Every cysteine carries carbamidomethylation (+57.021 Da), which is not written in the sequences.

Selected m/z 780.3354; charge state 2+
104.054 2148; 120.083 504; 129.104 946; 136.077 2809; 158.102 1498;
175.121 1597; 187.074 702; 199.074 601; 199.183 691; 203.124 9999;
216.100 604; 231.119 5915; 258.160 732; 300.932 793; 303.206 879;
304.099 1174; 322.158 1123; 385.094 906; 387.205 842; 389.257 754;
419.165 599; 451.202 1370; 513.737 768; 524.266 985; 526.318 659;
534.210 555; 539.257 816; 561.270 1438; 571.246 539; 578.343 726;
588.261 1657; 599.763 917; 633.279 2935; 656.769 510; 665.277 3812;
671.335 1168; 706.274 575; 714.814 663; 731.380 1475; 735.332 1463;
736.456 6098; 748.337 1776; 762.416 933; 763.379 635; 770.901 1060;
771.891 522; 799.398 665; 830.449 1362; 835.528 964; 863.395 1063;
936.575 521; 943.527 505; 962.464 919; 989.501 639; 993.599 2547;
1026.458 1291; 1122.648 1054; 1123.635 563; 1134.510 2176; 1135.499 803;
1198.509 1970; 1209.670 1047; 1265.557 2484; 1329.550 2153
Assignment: MVMGDYQFHEM[Oxidation]R
Posterior probability: 99%
Formula: C66H98N18O20S3
Precursor mass error: +12.5 ppm
Backbone bonds with an ion: 11 of 11
Source protein: Histidine--tRNA ligase (hisS, A0AAW9JWI3)
Protein positions: 29-40
Annotation:
immonium M: 104.054
immonium F: 120.083
immonium Y: 136.077
y1: 175.121
a2: 203.124
b2: 231.119
y2-CH4SO: 258.160
internal-MGD: 304.099
y2: 322.158
y3-CH4SO: 387.205
y3: 451.202
y7²⁺: 513.737
y4-CH4SO: 524.266
b5: 534.210
y8²⁺: 571.246
y4: 588.261
y9²⁺: 599.763
y10-CH4SO²⁺: 633.279
y10-NH3²⁺: 656.769
y10²⁺: 665.277
y5-CH4SO: 671.335
y11²⁺: 714.814
y5: 735.332
prec-CH4SO²⁺: 748.337
y6-CH4SO: 799.398
y6: 863.395
y7-CH4SO: 962.464
y7: 1026.458
y9-CH4SO: 1134.510
y9: 1198.509
y10-CH4SO: 1265.557
y10: 1329.550

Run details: Experimental condition: material: bacterial cells; medium: meat simulation medium; time: exponential growth phase. Cleaved with trypsin. Acquisition: HCD on Q Exactive HF-X.